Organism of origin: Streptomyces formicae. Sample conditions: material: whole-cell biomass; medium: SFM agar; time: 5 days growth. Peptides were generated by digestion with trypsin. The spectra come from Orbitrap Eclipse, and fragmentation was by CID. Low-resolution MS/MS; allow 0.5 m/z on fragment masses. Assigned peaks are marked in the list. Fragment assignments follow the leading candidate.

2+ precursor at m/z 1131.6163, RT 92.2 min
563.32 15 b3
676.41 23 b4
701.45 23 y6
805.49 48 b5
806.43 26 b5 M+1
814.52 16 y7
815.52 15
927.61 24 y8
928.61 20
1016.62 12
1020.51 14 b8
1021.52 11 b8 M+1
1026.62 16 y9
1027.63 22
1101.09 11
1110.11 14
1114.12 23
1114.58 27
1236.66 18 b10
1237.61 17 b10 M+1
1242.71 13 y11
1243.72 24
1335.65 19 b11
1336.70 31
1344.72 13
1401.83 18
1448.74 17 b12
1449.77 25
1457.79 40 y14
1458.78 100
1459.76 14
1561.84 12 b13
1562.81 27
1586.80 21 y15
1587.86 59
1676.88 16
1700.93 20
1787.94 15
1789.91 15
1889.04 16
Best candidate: [TMTpro]-GNSIEGGTSEVLLNIVAER
Chance of being right: 90%
Theoretical neutral mass: 2261.2188 Da | Share of listed intensity explained: 41% | Cleavages seen: 8 of 18 | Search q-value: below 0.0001